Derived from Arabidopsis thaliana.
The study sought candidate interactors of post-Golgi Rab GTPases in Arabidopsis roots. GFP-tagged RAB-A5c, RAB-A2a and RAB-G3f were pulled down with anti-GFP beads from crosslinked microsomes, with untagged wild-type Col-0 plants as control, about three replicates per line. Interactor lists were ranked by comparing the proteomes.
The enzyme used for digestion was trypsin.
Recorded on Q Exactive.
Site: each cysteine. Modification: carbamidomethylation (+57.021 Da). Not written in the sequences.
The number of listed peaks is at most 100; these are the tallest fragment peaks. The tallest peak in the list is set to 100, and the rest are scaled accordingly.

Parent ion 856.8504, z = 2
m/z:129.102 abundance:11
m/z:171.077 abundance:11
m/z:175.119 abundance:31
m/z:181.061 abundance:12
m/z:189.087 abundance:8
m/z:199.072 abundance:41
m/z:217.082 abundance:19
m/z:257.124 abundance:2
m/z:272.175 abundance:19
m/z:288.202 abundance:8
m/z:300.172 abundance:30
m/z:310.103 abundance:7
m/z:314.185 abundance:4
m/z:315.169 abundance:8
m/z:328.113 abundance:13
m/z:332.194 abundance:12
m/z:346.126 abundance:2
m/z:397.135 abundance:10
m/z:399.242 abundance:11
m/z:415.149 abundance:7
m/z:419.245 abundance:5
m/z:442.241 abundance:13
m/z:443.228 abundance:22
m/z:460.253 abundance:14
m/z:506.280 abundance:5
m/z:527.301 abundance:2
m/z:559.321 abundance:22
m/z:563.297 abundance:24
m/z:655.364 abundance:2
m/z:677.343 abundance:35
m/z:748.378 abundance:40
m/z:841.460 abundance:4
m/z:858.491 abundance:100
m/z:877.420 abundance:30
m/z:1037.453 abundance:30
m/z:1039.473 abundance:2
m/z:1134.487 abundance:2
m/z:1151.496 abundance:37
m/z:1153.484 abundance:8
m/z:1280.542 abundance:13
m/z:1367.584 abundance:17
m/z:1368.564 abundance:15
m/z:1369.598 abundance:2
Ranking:
* ESESENCEANGSMLR	near certain
Chemical formula: C64H105N21O30S2; Bond coverage: 13 of 14; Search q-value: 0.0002; Measured neutral mass: 1711.686 Da
Ion assignments:
y1: 175.119
a2: 189.087
b2-H2O: 199.072
b2: 217.082
y2: 288.202
b3-H2O: 328.113
b3: 346.126
b4-H2O: 415.149
y3: 419.245
y4: 506.280
y5: 563.297
y6: 677.343
y7: 748.378
y8: 877.420
y9: 1037.453
y10: 1151.496
y11: 1280.542
y12: 1367.584